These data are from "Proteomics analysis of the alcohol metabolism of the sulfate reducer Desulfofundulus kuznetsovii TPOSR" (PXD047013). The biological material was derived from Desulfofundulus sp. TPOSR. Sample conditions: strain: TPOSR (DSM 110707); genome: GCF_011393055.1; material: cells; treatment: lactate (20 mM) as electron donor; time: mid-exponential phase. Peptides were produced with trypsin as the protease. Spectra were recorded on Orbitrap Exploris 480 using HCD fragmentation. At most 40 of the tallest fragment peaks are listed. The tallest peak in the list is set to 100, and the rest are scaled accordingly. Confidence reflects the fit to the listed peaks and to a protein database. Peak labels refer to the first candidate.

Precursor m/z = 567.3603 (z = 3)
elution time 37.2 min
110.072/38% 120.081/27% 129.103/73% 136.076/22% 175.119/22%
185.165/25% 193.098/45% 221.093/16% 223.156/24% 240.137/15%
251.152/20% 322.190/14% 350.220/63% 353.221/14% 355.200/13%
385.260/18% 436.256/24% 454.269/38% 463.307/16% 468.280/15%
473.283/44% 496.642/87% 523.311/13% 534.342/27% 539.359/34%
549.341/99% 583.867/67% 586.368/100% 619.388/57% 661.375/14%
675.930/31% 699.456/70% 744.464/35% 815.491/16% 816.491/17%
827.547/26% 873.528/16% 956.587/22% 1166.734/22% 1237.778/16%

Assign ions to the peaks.
175.12,y1 +R
473.28,y4 +NIA
586.37,y5 +L
699.46,y6 +L
827.55,y7 +K
956.59,y8 +E
1166.73,y10 +PL
583.87,y10^2
1237.78,y11 +A
619.39,y11^2
675.93,y12^2 +I
496.64,y13^3 +H
350.22,b3 +LVH
463.31,b4 +I
534.34,b5 +A
744.46,b7 +PL
873.53,b8 +E
549.34,b10-NH3^2
185.17,a2
223.16,int. HI-CO
251.15,int. HI
322.19,int. HIA
468.28,int. PLEK
110.07,H immonium

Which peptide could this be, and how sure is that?
LVHIAPLEKLLNIAR
Reliability: near certain, 99%
Alternative assignments: nothing close